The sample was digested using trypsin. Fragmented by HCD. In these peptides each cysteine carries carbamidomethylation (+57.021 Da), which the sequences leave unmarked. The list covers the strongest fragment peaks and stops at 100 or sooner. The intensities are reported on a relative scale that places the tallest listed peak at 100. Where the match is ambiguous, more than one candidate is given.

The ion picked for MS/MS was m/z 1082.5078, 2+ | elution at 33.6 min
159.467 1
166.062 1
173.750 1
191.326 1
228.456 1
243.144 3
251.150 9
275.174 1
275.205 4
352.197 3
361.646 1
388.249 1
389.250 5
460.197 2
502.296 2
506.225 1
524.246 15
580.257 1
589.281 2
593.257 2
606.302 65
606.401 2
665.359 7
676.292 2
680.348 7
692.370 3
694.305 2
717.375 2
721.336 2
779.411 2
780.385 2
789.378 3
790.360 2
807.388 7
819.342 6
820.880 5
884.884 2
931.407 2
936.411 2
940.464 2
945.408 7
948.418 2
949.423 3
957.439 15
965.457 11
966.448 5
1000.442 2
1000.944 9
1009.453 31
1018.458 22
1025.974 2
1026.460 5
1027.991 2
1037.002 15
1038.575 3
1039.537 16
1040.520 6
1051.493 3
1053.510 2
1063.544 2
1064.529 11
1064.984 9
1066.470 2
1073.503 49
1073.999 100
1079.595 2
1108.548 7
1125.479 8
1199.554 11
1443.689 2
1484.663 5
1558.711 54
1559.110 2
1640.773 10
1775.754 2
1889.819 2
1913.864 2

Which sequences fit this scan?
1. IHTGDRPYVCPFDGCNKK [near certain]

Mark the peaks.
275.205 y2, 389.250 y3, 606.302 y5, 721.336 y6, 965.457 y8, 1125.479 y9, 694.305 y11^2+, 1484.663 y12, 1640.773 y13, 820.880 y13^2+, 1913.864 y16, 957.439 y16^2+, 1025.974 y17^2+, 251.150 b2, 352.197 b3, 524.246 b5, 680.348 b6, 940.464 b8, 1039.537 b9, 1199.554 b10, 1443.689 b12, 1558.711 b13, 1775.754 b15, 1889.819 b16, 945.408 b16^2+, 1009.453 b17^2+, 589.281 y5-NH3, 948.418 y8-NH3, 936.411 b16-H2O^2+, 1000.442 b17-H2O^2+, 1000.944 b17-NH3^2+, 1073.503 p-H2O^2+, 1073.999 p-NH3^2+, 243.144 int. NK, 460.197 int. GCNK

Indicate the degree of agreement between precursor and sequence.
The error is +1.0 ppm, given a calculated m/z of 1082.5068.